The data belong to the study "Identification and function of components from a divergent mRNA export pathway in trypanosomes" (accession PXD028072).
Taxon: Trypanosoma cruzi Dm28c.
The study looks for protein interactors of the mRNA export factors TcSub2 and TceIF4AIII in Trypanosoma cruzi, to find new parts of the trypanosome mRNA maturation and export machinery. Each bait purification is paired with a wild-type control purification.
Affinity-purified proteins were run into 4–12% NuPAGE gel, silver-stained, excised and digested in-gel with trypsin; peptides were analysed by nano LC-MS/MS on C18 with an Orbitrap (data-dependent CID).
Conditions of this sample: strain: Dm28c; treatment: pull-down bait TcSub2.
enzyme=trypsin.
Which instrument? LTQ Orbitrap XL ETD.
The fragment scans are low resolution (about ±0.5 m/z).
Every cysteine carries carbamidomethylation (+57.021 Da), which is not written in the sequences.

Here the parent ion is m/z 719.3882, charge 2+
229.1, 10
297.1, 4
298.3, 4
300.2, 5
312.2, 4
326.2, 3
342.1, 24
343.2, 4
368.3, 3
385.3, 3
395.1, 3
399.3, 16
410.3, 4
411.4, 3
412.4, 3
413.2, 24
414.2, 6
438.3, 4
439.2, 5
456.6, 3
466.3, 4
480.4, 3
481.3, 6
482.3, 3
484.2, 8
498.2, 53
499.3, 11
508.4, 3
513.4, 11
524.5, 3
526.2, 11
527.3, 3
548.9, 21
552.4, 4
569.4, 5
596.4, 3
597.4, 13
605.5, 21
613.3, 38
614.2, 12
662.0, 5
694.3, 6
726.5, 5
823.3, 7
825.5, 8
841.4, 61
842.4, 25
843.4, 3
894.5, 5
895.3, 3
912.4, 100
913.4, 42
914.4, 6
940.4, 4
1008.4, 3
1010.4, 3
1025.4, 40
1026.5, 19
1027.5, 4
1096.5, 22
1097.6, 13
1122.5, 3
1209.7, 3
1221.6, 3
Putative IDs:
  DLLALAEVDVSHR [0.99]
Formula: C62H104N18O21; Theoretical neutral mass: 1436.7623 Da; Explained intensity: 85%; Backbone bonds with an ion: 11 of 12; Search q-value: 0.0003; From protein: Importin N-terminal domain-containing protein (TCDM_07317, V5BAA2); Protein's organism: Trypanosoma cruzi
Assignments:
229.1,b2
312.2,y2
342.1,b3
385.3,a4
399.3,y3
413.2,b4
414.2,b4 iso1
498.2,y4
499.3,y4 iso1
508.4,b5-H2O
513.4,y9++
526.2,b5
527.3,b5 iso1
548.9,y10++
569.4,a6
597.4,b6
605.5,y11++
613.3,y5
614.2,y5 iso1
662.0,y12++
694.3,y6-H2O
726.5,b7
825.5,b8
841.4,y7
842.4,y7 iso1
894.5,y8-H2O
895.3,y8-H2O iso1
912.4,y8
913.4,y8 iso1
940.4,b9
1008.4,y9-NH3
1025.4,y9
1026.5,y9 iso1
1096.5,y10
1097.6,y10 iso1
1209.7,y11